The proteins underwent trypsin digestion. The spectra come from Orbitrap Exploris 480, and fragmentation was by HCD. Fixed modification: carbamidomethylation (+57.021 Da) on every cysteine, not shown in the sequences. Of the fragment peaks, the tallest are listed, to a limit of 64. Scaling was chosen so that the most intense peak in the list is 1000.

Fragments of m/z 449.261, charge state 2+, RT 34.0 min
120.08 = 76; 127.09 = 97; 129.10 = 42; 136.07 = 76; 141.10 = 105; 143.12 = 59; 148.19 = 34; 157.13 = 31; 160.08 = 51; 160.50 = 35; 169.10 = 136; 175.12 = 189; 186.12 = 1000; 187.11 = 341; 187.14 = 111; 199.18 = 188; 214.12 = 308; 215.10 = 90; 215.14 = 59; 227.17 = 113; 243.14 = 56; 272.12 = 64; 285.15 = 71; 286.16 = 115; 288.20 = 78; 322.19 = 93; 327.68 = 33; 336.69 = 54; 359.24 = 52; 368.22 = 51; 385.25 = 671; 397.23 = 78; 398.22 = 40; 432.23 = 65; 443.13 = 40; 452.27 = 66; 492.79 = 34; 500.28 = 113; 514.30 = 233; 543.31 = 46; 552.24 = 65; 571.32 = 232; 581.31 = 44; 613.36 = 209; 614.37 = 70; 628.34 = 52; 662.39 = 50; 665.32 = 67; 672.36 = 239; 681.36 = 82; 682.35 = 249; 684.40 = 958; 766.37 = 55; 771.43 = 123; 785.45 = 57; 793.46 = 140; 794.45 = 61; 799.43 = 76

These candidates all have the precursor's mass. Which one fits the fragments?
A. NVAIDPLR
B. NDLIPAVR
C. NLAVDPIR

A - NVAIDPLR. Matched b and y ions per candidate: 8 for A, 1 for B and 4 for C.

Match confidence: 0.99
Interpreted peaks: 175.12 [y1], 186.12 [a2], 214.12 [b2], 285.15 [b3], 288.20 [y2], 368.22 [y3-17], 385.25 [y3], 500.28 [y4], 613.36 [y5], 684.40 [y6]